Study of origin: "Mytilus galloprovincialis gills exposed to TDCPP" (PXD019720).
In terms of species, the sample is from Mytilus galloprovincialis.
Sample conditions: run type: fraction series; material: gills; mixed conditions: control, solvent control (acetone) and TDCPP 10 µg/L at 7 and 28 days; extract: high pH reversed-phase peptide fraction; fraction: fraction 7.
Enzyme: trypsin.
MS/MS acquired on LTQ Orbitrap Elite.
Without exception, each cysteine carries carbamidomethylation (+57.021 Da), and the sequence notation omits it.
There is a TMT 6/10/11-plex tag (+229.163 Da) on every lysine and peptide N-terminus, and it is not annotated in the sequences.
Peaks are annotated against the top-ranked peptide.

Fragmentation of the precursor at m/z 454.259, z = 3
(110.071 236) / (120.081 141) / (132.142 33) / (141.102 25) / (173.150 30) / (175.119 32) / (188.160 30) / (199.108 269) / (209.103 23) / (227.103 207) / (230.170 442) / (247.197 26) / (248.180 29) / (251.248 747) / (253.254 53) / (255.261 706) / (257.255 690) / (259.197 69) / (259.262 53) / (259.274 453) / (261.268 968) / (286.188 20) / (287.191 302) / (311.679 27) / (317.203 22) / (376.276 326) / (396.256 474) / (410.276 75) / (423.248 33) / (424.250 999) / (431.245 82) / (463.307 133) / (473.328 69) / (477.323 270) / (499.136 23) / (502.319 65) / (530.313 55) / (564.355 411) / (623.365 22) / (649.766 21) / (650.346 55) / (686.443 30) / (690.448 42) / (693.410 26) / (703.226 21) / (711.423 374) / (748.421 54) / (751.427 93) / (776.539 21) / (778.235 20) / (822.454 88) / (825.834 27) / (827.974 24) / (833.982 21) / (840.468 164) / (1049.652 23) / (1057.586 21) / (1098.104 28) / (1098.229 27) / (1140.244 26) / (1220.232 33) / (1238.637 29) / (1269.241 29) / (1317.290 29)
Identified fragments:
376.276,y1
477.323,y2
564.355,y3
711.423,y4
840.468,y5
287.191,b1
424.250,b2
650.346,b4
693.410,y4-H2O
822.454,y5-H2O
259.197,a1
396.256,a2
110.071,immonium H
120.081,immonium F
230.170,whole tag
Putative peptide: GHPEFSTK
Estimated probability: 99%
Modifications: only the fixed ones; Elemental formula: C56[13C]8H99N13[15N]2O17; Cleavages seen: 7 of 7; Protein: Ubiquitin carboxyl-terminal hydrolase (MGAL_10B002486, A0A8B6DLY5); Protein positions: 409-416; Taxon: Mytilus galloprovincialis; Stretches of unproven order: none